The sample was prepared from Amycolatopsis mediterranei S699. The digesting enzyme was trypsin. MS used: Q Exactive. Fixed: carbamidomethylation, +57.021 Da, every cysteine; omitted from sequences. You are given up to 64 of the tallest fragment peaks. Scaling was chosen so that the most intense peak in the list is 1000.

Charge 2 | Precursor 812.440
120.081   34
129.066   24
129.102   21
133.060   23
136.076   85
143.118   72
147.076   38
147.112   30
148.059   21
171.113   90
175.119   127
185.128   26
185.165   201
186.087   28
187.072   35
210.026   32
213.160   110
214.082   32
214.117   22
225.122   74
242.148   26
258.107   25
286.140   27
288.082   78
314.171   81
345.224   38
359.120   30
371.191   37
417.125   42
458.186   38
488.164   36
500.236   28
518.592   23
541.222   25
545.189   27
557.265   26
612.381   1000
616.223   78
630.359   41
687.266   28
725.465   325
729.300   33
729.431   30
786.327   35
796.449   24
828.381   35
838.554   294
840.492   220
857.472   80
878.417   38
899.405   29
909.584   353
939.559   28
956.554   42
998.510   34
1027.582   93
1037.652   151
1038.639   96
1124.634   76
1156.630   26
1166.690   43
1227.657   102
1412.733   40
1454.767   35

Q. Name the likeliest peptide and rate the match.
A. VADGDEQALIPNLIR
Posterior probability: 0.99

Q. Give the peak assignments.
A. 143.118 a2, 171.113 b2, 175.119 y1, 185.128 internal AL, 187.072 internal AD, 258.107 internal EQ, 286.140 b3, 288.082 internal DGD, 359.120 internal ADGD, 417.125 internal DGDE, 458.186 b5, 612.381 y5, 725.465 y6, 786.327 b8, 838.554 y7, 899.405 b9, 909.584 y8, 1037.652 y9, 1166.690 y10

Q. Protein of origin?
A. Uncharacterized protein (RAM_43650, A0A9R0P6M4), residues 111 to 125.

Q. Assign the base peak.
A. Assignment for m/z 612.381: y5, i.e. the last 5 residues (PNLIR), charge 1+.

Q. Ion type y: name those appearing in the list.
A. y1, y5, y6, y7, y8, y9 and y10.